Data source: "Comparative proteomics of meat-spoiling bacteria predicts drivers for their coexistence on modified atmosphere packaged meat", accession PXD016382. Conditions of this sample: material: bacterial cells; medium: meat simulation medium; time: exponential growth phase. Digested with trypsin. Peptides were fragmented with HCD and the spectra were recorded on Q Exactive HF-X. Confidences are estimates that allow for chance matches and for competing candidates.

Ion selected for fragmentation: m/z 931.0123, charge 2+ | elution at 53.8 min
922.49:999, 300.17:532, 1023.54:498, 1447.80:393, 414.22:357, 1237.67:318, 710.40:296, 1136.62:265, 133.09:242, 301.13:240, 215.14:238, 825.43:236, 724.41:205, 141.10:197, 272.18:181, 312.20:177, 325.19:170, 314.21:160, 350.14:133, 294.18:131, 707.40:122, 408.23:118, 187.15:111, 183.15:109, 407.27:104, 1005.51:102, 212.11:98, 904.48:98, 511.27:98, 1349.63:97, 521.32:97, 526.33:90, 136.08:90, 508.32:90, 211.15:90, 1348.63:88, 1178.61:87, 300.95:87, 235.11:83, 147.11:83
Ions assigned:
147.11	y1
710.40	y7
825.43	y8
922.49	y9
1023.54	y10
1136.62	y11
1237.67	y12
1447.80	y14
724.41	y14++
300.17	b2
414.22	b3
511.27	b4
314.21	y3-NH3
707.40	b6-H2O
272.18	a2
183.15	PL-CO internal
187.15	LT-CO internal
211.15	PL internal
212.11	NP internal
215.14	LT internal
294.18	PLT-H2O internal
301.13	WN internal
312.20	PLT internal
325.19	NPL internal
526.33	PLTIT internal
Best match: IWNPLTITPN(+0.98)GHANLAK (prob. 98%)
Modified residues: deamidation on N10
Precursor mass error: +11.1 ppm
Matched intensity: 78%
Bond coverage: 10 of 16
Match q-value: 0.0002
From protein: Glycosyltransferase (C122C_1025, A0A9Q3XU60)
Protein's organism: Leuconostoc gasicomitatum
Stretches of unproven order: I1-W2, G11-A16